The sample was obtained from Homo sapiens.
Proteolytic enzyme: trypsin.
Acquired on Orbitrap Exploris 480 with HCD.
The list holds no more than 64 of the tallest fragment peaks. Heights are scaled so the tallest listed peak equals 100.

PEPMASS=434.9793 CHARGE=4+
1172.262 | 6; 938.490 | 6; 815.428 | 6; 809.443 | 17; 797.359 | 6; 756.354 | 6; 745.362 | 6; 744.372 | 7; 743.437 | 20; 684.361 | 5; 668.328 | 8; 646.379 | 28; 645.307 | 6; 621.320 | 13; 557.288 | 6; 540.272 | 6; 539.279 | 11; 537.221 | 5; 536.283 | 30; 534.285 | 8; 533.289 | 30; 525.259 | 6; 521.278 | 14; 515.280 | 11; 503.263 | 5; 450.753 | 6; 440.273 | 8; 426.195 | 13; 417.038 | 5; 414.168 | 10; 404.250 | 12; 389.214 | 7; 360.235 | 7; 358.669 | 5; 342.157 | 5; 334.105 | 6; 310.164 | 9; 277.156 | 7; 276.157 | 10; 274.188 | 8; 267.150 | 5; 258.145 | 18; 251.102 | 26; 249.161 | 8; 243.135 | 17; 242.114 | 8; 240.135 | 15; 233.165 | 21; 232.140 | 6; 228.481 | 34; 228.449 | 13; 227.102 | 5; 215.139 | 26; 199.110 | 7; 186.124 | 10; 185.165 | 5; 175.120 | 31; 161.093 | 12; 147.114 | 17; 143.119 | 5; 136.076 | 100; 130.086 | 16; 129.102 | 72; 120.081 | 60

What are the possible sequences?
LEGKELEEYLEKEK (0.99)

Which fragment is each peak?
136.076 [immonium Y]; 129.102 [y_1-H2O]; 533.289 [y_4]; 646.379 [y_5]; 215.139 [a_2]; 258.145 [y_2-H2O]; 243.135 [b_2]; 809.443 [y_6]; 147.114 [y_1]; 130.086 [y_1-NH3]; 404.250 [y_3]; 515.280 [y_4-H2O]; 539.279 [b_5-H2O]; 276.157 [y_2]; 525.259 [y_8-H2O++]; 557.288 [b_5]; 540.272 [b_5-NH3]; 938.490 [y_7]; 267.150 [y_4++]